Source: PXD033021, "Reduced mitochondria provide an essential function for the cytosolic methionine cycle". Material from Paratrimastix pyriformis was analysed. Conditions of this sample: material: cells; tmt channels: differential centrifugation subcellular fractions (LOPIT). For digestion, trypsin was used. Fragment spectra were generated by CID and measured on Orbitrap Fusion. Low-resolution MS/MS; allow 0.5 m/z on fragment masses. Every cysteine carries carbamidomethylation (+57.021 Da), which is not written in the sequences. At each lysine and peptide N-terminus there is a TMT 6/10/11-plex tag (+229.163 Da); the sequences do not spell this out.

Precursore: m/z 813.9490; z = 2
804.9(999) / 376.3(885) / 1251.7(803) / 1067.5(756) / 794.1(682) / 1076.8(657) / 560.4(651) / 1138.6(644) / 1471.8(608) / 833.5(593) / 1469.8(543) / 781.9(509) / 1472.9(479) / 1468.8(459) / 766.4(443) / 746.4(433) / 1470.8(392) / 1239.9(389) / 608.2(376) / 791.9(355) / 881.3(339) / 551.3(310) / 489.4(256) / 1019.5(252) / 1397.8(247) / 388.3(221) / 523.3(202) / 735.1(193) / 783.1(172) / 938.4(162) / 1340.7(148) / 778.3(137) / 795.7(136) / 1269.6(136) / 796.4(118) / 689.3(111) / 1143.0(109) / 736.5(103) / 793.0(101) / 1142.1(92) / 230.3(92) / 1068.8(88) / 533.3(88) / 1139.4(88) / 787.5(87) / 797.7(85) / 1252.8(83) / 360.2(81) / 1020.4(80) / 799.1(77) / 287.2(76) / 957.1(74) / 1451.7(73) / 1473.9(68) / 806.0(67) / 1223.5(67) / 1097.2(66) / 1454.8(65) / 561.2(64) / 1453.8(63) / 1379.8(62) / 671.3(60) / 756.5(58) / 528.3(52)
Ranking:
#1 GTYGWSGEAIK | confident, 99%
Mods: only the fixed ones; Calculated monoisotopic mass: 1625.8819 Da; Explained intensity: 58%; Bond coverage: 10 of 10; From protein: Flavo-diiron protein FprA1 (PAPYR_9607, A0ABQ8U812); Position in protein: 349-359; Protein's organism: Paratrimastix pyriformis; Neutral mass: 1625.883 Da; Peptide ends: one end was not made by the enzyme; Stretches of unproven order: none
Peak annotations:
804.9(999) (precursor-H2O++) / 376.3(885) (y1) / 1251.7(803) (b10) / 1067.5(756) (b8) / 794.1(682) (unknown) / 1076.8(657) (y8) / 560.4(651) (y3) / 1138.6(644) (b9) / 1471.8(608) (unknown) / 833.5(593) (y6) / 1469.8(543) (unknown) / 781.9(509) (unknown) / 1472.9(479) (unknown) / 1468.8(459) (unknown) / 766.4(443) (unknown) / 746.4(433) (y5) / 1470.8(392) (unknown) / 1239.9(389) (y9) / 608.2(376) (b4) / 791.9(355) (unknown) / 881.3(339) (b6) / 551.3(310) (b3) / 489.4(256) (y2) / 1019.5(252) (y7) / 1397.8(247) (unknown) / 388.3(221) (b2) / 523.3(202) (a3) / 735.1(193) (unknown) / 783.1(172) (unknown) / 938.4(162) (b7) / 1340.7(148) (y10) / 778.3(137) (unknown) / 795.7(136) (unknown) / 1269.6(136) (unknown) / 796.4(118) (unknown) / 689.3(111) (y4) / 1143.0(109) (unknown) / 736.5(103) (unknown) / 793.0(101) (unknown) / 1142.1(92) (unknown) / 230.3(92) (unknown) / 1068.8(88) (unknown) / 533.3(88) (b3-H2O) / 1139.4(88) (b9 13C) / 787.5(87) (unknown) / 797.7(85) (unknown) / 1252.8(83) (b10 13C) / 360.2(81) (a2) / 1020.4(80) (y7 13C) / 799.1(77) (unknown) / 287.2(76) (b1) / 957.1(74) (unknown) / 1451.7(73) (unknown) / 1473.9(68) (unknown) / 806.0(67) (unknown) / 1223.5(67) (a10) / 1097.2(66) (unknown) / 1454.8(65) (unknown) / 561.2(64) (y3 13C) / 1453.8(63) (unknown) / 1379.8(62) (unknown) / 671.3(60) (unknown) / 756.5(58) (unknown) / 528.3(52) (unknown)